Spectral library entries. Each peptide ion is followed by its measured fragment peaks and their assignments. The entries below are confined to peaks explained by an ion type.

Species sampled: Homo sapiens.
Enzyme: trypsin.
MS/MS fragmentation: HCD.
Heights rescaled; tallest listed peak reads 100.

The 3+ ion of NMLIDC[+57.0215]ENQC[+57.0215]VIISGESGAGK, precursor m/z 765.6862
BEGIN PEAKS
peak 204.13 I=13 y2+
peak 218.10 I=24 a2+
peak 246.09 I=40 b2+
peak 275.17 I=9 y3+
peak 331.18 I=9 a3+
peak 332.19 I=12 y4+
peak 359.17 I=64 b3+
peak 419.22 I=24 y5+
peak 472.26 I=18 b4+
peak 519.15 I=7 DC[+57.0215]EN internal
peak 548.27 I=7 y6+
peak 605.29 I=46 y7+
peak 674.31 I=7 y8-H2O+
peak 692.32 I=100 y8+
peak 805.40 I=92 y9+
peak 918.49 I=71 y10+
peak 1017.55 I=26 y11+
peak 1118.46 I=7 b9+
peak 1177.59 I=11 y12+
END PEAKS
Confidence: 99%